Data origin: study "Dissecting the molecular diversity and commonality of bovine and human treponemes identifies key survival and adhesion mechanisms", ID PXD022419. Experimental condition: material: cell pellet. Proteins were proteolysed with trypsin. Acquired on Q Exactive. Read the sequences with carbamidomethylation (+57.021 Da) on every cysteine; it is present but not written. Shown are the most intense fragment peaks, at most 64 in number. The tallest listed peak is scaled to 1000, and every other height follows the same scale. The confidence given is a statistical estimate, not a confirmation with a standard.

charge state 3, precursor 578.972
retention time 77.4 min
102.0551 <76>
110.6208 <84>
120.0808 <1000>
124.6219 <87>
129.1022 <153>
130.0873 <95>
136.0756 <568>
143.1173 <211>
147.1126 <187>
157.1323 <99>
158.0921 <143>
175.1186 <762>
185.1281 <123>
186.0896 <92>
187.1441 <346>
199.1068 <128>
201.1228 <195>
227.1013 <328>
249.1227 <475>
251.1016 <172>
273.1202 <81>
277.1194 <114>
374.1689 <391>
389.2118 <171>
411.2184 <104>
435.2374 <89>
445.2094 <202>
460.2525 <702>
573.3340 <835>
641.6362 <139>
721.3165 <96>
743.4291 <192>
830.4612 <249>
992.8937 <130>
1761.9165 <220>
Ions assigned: 175.1186 y1+; 389.2118 y3+; 460.2525 y4+; 573.3340 y5+; 743.4291 y7+; 830.4612 y8+; 277.1194 b2+; 374.1689 b3+; 721.3165 b6+; 158.0921 y1-NH3+; 273.1202 y2-NH3+; 249.1227 a2+; 157.1323 int(AL-CO); 185.1281 int(AL); 199.1068 int(EP-CO); 227.1013 int(EP); 445.2094 int(PEFA); 102.0551 Imm-E; 120.0808 Imm-F
Best match: FEPEFALASGILAVDR 0.99
Modifications: none
Theoretical neutral mass: 1733.8988 Da
Matched intensity: 68%
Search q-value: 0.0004